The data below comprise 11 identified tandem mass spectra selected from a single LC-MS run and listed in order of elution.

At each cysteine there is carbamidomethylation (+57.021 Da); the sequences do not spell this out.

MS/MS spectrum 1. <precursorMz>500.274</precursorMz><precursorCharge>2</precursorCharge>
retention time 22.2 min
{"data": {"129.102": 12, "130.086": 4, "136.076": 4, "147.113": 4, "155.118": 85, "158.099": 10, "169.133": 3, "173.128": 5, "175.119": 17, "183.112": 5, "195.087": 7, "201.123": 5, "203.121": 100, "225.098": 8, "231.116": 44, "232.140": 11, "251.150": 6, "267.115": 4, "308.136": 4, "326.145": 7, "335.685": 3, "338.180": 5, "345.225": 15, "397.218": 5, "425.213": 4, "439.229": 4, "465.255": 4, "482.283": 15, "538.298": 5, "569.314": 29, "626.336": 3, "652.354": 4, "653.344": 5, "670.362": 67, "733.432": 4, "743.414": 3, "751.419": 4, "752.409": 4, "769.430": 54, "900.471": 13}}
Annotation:
175.119,y1 +R
232.140,y2 +G
345.225,y3 +L
482.283,y4 +H
569.314,y5 +S
670.362,y6 +T
335.685,y6++
769.430,y7 +V
900.471,y8 +M
231.116,b2 +VM
465.255,y4-NH3
652.354,y6-H2O
751.419,y7-H2O
752.409,y7-NH3
203.121,a2
173.128,VT-CO internal
183.112,VT-H2O internal
201.123,VT internal
225.098,SH internal
251.150,HL internal
308.136,TSH-H2O internal
326.145,TSH internal
338.180,SHL internal
425.213,VTSH internal
439.229,TSHL internal
Interpretation: VMVTSHLGR
Confidence: 0.90
Other contenders: none in contention
Share of listed intensity explained: 73%
Order not shown by the fragments: none

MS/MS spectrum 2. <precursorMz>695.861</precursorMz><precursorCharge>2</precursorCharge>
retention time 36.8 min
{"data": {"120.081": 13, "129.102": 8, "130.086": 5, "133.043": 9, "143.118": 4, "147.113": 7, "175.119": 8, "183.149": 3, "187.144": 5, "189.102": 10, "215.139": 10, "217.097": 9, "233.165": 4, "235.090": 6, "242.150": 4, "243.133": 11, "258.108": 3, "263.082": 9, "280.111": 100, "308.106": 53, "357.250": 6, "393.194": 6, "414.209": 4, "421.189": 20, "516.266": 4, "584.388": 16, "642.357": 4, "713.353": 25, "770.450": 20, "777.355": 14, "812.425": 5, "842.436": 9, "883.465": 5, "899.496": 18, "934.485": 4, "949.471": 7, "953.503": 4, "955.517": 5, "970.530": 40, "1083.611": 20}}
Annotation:
147.113,y1 +K
357.250,y3 +PL
584.388,y5 +AR
770.450,y7 +GE
899.496,y8 +E
970.530,y9 +A
1083.611,y10 +I
308.106,b2 +CF
421.189,b3 +I
129.102,y1-H2O
130.086,y1-NH3
953.503,y9-NH3
133.043,a1
280.111,a2
393.194,a3
258.108,AEG internal
414.209,GEAR internal
120.081,Imm-F
Interpretation: CFIAEGEARPLK
Confidence: 0.99
Other contenders: none in contention
Share of listed intensity explained: 68%
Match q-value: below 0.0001
Order not shown by the fragments: C1-F2, G6-E7, A8-R9, P10-L11

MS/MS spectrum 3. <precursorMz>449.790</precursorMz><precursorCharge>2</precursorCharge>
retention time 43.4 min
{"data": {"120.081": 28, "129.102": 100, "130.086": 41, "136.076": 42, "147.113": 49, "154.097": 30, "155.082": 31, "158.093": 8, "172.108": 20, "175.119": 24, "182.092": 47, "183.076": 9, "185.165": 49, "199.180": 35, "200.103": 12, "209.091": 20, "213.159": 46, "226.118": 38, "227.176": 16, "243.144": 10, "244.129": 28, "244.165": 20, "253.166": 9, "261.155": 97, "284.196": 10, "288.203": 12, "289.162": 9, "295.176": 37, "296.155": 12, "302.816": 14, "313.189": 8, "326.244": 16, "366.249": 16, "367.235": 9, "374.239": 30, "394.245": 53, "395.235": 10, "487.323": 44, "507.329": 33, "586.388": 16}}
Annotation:
147.113,y1 +K
261.155,y2 +N
374.239,y3 +I
487.323,y4 +L
244.165,y4++
586.388,y5 +V
200.103,b2 +QA
313.189,b3 +L
129.102,y1-H2O
130.086,y1-NH3
243.144,y2-H2O
244.129,y2-NH3
182.092,b2-H2O
183.076,b2-NH3
295.176,b3-H2O
394.245,b4-H2O
507.329,b5-H2O
172.108,a2
185.165,LV-CO internal
199.180,LI-CO internal
213.159,LV internal
227.176,LI internal
284.196,ALV internal
326.244,LVL internal
Interpretation: QALVLINK
Confidence: 0.99
Other contenders: none in contention
Share of listed intensity explained: 72%
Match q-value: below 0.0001
Order not shown by the fragments: Q1-A2

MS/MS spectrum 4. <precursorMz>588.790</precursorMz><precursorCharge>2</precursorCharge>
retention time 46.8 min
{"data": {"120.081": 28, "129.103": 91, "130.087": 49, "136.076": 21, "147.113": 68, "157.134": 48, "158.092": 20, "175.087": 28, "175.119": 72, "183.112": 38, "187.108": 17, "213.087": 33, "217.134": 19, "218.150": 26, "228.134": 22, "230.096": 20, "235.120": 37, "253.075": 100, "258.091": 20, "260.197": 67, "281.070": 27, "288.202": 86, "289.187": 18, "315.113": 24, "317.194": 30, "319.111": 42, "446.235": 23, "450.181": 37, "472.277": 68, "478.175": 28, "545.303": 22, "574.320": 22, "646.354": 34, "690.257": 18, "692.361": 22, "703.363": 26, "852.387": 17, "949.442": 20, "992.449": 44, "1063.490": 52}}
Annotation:
147.113,y1 +K
260.197,y2 +L
472.277,y4 +PD
692.361,y6 +GY
852.387,y7 +C
949.442,y8 +P
1063.490,y9 +N
228.134,b2 +IN
129.103,y1-H2O
130.087,y1-NH3
315.113,PCG internal
478.175,PCGY internal
690.257,PCGYPD internal
136.076,Imm-Y
Interpretation: INPCGYPDLK
Confidence: 0.99
Other contenders: none in contention
Share of listed intensity explained: 38%
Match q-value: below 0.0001
Order not shown by the fragments: G5-Y6, P7-D8

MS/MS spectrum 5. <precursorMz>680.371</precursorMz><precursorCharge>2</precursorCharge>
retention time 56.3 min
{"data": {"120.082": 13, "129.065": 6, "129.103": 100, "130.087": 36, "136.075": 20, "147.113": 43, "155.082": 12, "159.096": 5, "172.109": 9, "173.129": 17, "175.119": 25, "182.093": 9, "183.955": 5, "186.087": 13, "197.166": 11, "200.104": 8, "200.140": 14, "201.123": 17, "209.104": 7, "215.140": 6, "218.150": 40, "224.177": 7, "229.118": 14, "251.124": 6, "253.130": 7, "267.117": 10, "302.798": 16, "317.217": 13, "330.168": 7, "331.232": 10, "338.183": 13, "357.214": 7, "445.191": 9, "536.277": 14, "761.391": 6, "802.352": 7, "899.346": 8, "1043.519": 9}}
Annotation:
147.113,y1 +K
218.150,y2 +A
317.217,y3 +V
761.391,y7
357.214,b3 +KLD
1043.519,b9
129.103,y1-H2O
130.087,y1-NH3
200.140,y2-H2O
201.123,y2-NH3
224.177,b2-H2O
330.168,SEL internal
445.191,LEDS internal
Interpretation: KLDLEDSELVAK
Confidence: 0.90
Other contenders: none in contention
Share of listed intensity explained: 53%
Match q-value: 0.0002
Order not shown by the fragments: K1-D3, L4-E5, D6-L9

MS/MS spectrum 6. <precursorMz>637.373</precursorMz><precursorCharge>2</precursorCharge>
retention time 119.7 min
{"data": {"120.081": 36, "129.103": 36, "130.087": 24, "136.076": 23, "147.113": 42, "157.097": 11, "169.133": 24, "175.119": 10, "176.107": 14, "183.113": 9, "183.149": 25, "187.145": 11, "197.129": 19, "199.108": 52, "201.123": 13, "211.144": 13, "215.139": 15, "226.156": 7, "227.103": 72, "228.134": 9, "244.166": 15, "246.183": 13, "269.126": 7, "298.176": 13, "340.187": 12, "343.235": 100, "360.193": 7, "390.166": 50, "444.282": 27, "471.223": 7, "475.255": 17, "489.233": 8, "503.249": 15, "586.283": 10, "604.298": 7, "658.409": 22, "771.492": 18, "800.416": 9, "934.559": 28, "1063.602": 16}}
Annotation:
147.113,y1 +K
246.183,y2 +V
343.235,y3 +P
444.282,y4 +T
658.409,y6 +TL
771.492,y7 +L
934.559,y8 +Y
1063.602,y9 +E
211.144,b2 +LP
340.187,b3 +E
503.249,b4 +Y
129.103,y1-H2O
130.087,y1-NH3
183.149,a2
475.255,a4
169.133,PV-CO internal
187.145,LT-CO internal
197.129,PV internal
199.108,TP internal
215.139,LT internal
227.103,PE internal
298.176,TPV internal
390.166,PEY internal
604.298,PEYLT internal
136.076,Imm-Y
Interpretation: LPEYLTLTPVK
Confidence: 0.99
Other contenders: none in contention
Share of listed intensity explained: 80%
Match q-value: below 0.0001
Order not shown by the fragments: L1-P2, T6-L7

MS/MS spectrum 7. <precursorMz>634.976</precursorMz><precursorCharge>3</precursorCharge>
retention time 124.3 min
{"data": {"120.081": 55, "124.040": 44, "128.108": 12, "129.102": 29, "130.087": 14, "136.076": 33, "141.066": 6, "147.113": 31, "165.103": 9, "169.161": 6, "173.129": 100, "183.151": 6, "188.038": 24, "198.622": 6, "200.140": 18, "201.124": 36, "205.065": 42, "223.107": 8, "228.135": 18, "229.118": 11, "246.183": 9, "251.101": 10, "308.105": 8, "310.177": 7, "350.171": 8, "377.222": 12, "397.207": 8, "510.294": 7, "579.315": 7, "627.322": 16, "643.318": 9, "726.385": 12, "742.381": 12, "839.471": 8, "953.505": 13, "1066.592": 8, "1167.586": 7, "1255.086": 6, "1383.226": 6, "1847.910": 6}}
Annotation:
147.113,y1 +K
310.177,y2 +Y
397.207,y3 +S
510.294,y4 +I
1167.586,y10
201.124,b2 +TV
129.102,y1-H2O
130.087,y1-NH3
173.129,a2
223.107,SY-CO internal
229.118,DL internal
251.101,SY internal
308.105,FC internal
120.081,Imm-F
136.076,Imm-Y
Interpretation: TVDLFCGLDKEDISYK
Confidence: 0.90
Other contenders: none in contention
Share of listed intensity explained: 53%
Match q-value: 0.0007
Order not shown by the fragments: T1-V2, D3-C6, G7-D12
Likely also present: GM(ox)INLVSYMVK (2+), giving b2 205.065, y2 246.183, y3 377.222, y5 627.322, y6 726.385, y7 839.471, y9 1066.592

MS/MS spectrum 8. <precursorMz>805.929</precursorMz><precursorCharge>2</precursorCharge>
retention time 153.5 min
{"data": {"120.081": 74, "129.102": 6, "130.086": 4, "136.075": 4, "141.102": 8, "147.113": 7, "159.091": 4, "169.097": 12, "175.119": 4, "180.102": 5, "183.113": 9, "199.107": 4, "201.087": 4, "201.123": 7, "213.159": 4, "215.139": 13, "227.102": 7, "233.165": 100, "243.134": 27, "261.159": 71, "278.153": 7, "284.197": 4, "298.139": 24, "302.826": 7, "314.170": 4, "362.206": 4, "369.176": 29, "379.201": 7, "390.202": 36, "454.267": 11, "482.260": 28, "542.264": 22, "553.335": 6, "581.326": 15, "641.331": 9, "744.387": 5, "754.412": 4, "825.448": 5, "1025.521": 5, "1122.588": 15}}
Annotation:
147.113,y1 +K
278.153,y2 +M
379.201,y3 +T
542.264,y4 +Y
641.331,y5 +V
754.412,y6 +L
825.448,y7 +A
1025.521,y9 +AE
1122.588,y10 +P
261.159,b2 +FL
390.202,b3 +E
129.102,y1-H2O
130.086,y1-NH3
233.165,a2
362.206,a3
141.102,PA-CO internal
169.097,PA internal
201.087,AE internal
213.159,LV internal
215.139,LE-CO internal
243.134,LE internal
284.197,ALV internal
298.139,PAE internal
314.170,EAL internal
369.176,PAEA internal
482.260,PAEAL internal
581.326,PAEALV internal
120.081,Imm-F
136.075,Imm-Y
Interpretation: FLEVPAEALVYTMK
Confidence: 0.99
Other contenders: none in contention
Share of listed intensity explained: 89%
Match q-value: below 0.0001
Order not shown by the fragments: F1-L2, A6-E7

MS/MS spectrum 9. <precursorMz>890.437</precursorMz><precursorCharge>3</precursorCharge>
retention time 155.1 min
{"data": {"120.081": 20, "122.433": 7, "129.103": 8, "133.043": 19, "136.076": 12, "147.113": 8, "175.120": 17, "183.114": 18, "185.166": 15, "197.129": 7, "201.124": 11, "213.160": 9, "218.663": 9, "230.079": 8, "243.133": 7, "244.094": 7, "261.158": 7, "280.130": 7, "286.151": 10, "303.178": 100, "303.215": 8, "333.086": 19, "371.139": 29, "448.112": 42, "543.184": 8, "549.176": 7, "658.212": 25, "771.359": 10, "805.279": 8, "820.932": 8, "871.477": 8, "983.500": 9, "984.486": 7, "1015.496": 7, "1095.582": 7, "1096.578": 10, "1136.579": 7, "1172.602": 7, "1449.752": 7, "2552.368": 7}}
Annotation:
175.120,y1 +R
303.178,y2 +Q
1015.496,y10
371.139,b3 +(pyro)-QVC
543.184,b5 +GD
658.212,b6 +D
805.279,b7 +F
286.151,y2-NH3
183.114,a2
185.166,LV-CO internal
201.124,VT internal
213.160,LV internal
244.094,DQ internal
261.158,FL internal
333.086,CGD internal
448.112,CGDD internal
120.081,Imm-F
133.043,Imm-C(cam)
Interpretation: (pyro)-QVCGDDFLLVTPGIRPAGSEVGDQR
Confidence: 0.90
Other contenders: none in contention
Share of listed intensity explained: 68%
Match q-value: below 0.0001
Order not shown by the fragments: Q1-C3, G4-D5, L8-R15, P16-D23

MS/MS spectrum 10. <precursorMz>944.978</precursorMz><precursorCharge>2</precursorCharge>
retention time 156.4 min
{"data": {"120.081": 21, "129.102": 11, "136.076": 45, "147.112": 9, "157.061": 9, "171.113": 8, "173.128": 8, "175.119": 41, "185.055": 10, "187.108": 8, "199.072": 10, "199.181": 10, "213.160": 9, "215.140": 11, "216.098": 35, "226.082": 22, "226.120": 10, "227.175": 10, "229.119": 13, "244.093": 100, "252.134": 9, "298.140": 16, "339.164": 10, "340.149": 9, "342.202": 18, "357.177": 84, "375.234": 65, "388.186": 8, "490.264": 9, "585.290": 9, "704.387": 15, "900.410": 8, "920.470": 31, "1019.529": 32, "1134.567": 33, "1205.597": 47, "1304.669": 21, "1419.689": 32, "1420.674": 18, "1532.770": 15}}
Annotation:
175.119,y1 +R
375.234,y3 +SI
490.264,y4 +D
704.387,y6 +TI
920.470,y8 +SE
1019.529,y9 +V
1134.567,y10 +D
1205.597,y11 +A
1304.669,y12 +V
1419.689,y13 +D
1532.770,y14 +L
244.093,b2 +NE
357.177,b3 +L
585.290,b5 +LD
226.082,b2-H2O
339.164,b3-H2O
340.149,b3-NH3
216.098,a2
171.113,VA internal
187.108,VS internal
199.181,LL-CO internal
215.140,TI internal
227.175,LL internal
229.119,LD internal
342.202,LLD internal
Interpretation: NELLDVADVSETIDSIR
Confidence: 0.99
Other contenders: none in contention
Share of listed intensity explained: 77%
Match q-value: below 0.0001
Order not shown by the fragments: N1-E2, S10-E11, T12-I13, S15-I16

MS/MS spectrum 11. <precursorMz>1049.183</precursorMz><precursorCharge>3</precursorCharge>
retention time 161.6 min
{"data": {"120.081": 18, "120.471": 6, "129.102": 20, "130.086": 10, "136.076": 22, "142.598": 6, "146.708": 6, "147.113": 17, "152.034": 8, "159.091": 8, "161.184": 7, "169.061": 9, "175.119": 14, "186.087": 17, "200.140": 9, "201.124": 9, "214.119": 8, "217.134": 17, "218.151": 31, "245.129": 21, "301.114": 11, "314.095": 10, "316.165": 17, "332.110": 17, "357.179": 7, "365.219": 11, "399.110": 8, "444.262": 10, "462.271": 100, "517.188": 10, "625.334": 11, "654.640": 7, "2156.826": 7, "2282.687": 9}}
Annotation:
147.113,y1 +K
218.151,y2 +A
365.219,y3 +F
462.271,y4 +P
625.334,y5 +Y
186.087,b2 +GQ
301.114,b3 +D
517.188,b5 +DT
129.102,y1-H2O
130.086,y1-NH3
200.140,y2-H2O
201.124,y2-NH3
444.262,y4-H2O
169.061,b2-NH3
399.110,b4-NH3
214.119,VN internal
217.134,PF-CO internal
245.129,PF internal
316.165,PFA internal
332.110,DDT internal
120.081,Imm-F
136.076,Imm-Y
Interpretation: GQDDTIMEEHDIRPIDMVVVNLYPFAK
Confidence: 0.90
Other contenders: none in contention
Share of listed intensity explained: 81%
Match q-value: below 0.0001
Order not shown by the fragments: G1-Q2, D4-T5, I6-L22

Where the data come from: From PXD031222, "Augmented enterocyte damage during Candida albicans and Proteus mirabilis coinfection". The study covers Candida albicans and Proteus mirabilis HI4320. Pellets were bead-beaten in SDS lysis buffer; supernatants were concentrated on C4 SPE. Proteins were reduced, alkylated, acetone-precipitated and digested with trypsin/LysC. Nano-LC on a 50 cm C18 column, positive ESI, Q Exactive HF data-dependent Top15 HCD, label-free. Conditions of this sample: strain: HI4320; medium: KBM cell culture medium; treatment: none (unconditioned medium); time: 5 h. Proteins were cut into peptides with trypsin. What were the spectra measured on? Q Exactive HF.